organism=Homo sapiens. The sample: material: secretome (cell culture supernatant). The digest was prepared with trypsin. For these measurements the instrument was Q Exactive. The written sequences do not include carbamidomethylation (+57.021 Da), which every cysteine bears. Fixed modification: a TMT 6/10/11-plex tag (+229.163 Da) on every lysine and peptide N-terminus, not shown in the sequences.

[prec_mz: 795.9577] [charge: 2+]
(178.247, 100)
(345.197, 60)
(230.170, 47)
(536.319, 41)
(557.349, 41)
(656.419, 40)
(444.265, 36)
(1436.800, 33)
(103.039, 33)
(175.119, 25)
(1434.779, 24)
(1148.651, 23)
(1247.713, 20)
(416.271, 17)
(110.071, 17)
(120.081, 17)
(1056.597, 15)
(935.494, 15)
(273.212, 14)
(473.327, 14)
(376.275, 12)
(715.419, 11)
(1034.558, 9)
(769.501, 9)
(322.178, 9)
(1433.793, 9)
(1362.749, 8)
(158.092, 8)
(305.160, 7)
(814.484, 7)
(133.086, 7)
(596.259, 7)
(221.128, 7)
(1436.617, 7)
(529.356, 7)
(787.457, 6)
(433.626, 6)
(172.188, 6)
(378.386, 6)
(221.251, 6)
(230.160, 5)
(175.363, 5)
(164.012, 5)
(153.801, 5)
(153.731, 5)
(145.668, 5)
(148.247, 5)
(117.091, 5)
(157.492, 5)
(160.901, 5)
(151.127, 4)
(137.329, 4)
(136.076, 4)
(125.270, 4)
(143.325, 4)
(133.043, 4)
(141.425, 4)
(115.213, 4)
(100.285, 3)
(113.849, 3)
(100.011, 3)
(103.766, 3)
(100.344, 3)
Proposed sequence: DVIVIGNDITFR, 0.99
Calculated monoisotopic mass: 1589.8980 Da
Share of listed intensity explained: 43%
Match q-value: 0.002
Protein: Acetyl-CoA carboxylase 2 (ACACB, O00763)
Position in protein: 1787-1798
Neutral mass: 1589.901 Da
Residues whose order the peaks leave open: G6-D8, I9-F11
Identified fragments:
b1: 345.197
tag ion: 230.170
y4: 536.319
b3: 557.349
b4: 656.419
b2: 444.265
y1: 175.119
a2: 416.271
F immonium: 120.081
y8: 935.494
y9: 1034.558
b5: 769.501
y1-NH3: 158.092
y2-NH3: 305.160
a3: 529.356